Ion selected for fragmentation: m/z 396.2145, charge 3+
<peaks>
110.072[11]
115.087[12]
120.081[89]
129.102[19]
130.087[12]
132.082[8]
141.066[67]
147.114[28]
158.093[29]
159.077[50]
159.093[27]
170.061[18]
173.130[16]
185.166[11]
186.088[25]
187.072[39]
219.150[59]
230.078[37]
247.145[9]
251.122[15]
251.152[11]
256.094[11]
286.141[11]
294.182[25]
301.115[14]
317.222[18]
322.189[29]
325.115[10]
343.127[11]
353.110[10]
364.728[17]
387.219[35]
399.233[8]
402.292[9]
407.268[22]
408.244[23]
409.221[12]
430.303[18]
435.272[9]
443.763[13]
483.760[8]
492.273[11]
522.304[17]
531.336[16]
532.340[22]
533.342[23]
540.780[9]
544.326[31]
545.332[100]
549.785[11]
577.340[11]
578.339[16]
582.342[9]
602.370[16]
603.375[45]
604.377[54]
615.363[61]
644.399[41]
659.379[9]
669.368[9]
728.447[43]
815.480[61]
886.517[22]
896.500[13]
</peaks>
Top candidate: ADNASLAHLFK
Estimated confidence: very strong
Precursor error: +6.3 ppm
Intensity explained: 42%
Backbone bonds with an ion: 9 of 10
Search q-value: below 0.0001
From protein: Glyceraldehyde-3-phosphate dehydrogenase (gap-2, Q72A53)
Location: 36-46
Peak annotations:
<peaks>
110.072[11] <Imm-H>
115.087[12] <unknown>
120.081[89] <Imm-F>
129.102[19] <y1-H2O>
130.087[12] <y1-NH3>
132.082[8] <unknown>
141.066[67] <unknown>
147.114[28] <y1>
158.093[29] <unknown>
159.077[50] <a2>
159.093[27] <unknown>
170.061[18] <unknown>
173.130[16] <unknown>
185.166[11] <unknown>
186.088[25] <unknown>
187.072[39] <b2>
219.150[59] <unknown>
230.078[37] <unknown>
247.145[9] <unknown>
251.122[15] <unknown>
251.152[11] <unknown>
256.094[11] <unknown>
286.141[11] <unknown>
294.182[25] <y2>
301.115[14] <b3>
317.222[18] <unknown>
322.189[29] <internal LAH>
325.115[10] <unknown>
343.127[11] <unknown>
353.110[10] <unknown>
364.728[17] <y6²⁺>
387.219[35] <unknown>
399.233[8] <unknown>
402.292[9] <unknown>
407.268[22] <y3>
408.244[23] <y7²⁺>
409.221[12] <internal SLAH>
430.303[18] <unknown>
435.272[9] <internal LAHL>
443.763[13] <y8²⁺>
483.760[8] <unknown>
492.273[11] <y9-NH3²⁺>
522.304[17] <unknown>
531.336[16] <unknown>
532.340[22] <unknown>
533.342[23] <unknown>
540.780[9] <unknown>
544.326[31] <y4>
545.332[100] <unknown>
549.785[11] <y10-NH3²⁺>
577.340[11] <unknown>
578.339[16] <unknown>
582.342[9] <unknown>
602.370[16] <unknown>
603.375[45] <unknown>
604.377[54] <unknown>
615.363[61] <y5>
644.399[41] <unknown>
659.379[9] <unknown>
669.368[9] <unknown>
728.447[43] <y6>
815.480[61] <y7>
886.517[22] <y8>
896.500[13] <unknown>
</peaks>
Likely co-fragmented peptide: FVDIGLK, 2+, precursor 396.24. Ions: 247.145 -> b2, 317.222 -> y3, 430.303 -> y4, 545.332 -> y5, 644.399 -> y6

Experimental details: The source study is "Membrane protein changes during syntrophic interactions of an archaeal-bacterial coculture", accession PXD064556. The study's record names Nitratidesulfovibrio vulgaris str. Hildenborough and Methanococcus maripaludis S2. Sample details: material: whole cells; medium: CCMA medium, anaerobic, 37 °C; time: stationary phase. Proteins were proteolysed with trypsin. Fragmentation: HCD; instrument: Orbitrap Exploris 480.